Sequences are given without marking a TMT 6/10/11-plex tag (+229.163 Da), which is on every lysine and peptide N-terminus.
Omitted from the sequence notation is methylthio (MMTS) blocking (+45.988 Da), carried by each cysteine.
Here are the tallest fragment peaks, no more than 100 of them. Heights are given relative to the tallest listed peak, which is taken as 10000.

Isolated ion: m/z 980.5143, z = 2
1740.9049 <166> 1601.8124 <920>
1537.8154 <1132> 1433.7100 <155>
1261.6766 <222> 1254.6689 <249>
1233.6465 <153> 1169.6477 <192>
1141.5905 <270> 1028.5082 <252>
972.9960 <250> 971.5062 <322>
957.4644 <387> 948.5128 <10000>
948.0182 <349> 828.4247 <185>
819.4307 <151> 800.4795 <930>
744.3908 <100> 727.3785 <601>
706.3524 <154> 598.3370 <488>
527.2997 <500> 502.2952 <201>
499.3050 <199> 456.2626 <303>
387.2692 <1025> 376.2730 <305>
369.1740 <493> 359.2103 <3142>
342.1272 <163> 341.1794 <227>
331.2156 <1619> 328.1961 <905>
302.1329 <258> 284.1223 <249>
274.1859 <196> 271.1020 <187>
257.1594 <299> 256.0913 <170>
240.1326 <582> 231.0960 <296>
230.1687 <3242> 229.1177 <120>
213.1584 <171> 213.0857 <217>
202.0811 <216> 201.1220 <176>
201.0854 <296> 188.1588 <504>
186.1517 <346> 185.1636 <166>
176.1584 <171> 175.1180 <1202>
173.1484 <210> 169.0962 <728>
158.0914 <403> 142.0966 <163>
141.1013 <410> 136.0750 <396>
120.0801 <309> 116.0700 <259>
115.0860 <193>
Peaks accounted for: y1 at 175.12; y2 at 274.19; y3 at 387.27; y4 at 502.30; y6 at 706.35; y7 at 819.43; y11 at 1233.65; y13 at 1433.71; y15 at 1601.81; b1 at 359.21; b2 at 456.26; b3 at 527.30; b4 at 598.34; b5 at 727.38; b6 at 828.42; b7 at 957.46; b8 at 1028.51; b9 at 1141.59; b10 at 1254.67; y1-NH3 at 158.09; y2-NH3 at 257.16; y11-CH4SO at 1169.65; y15-CH4SO at 1537.82; a1 at 331.22; a3 at 499.31; precursor-CH4SO++ at 948.51; precursor-H2O++ at 971.51; int. PAA at 240.13; int. AET-H2O at 284.12; int. AET at 302.13; int. PAAE at 369.17; tag ion at 230.17
First choice: EPAAETEALLGM[Oxidation]DLVR (secure)
PTMs: oxidation on M12
Calculated monoisotopic mass: 1959.0186 Da
Precursor error: -2.3 ppm
Bond coverage: 14 of 15
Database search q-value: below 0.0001
Precursor neutral mass: 1959.014 Da
Order taken from the database: G11-M12

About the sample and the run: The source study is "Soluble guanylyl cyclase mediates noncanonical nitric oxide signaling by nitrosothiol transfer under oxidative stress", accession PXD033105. The study covers Mus musculus and Rattus norvegicus. Proteins were cut into peptides with trypsin. MS used: Q Exactive HF.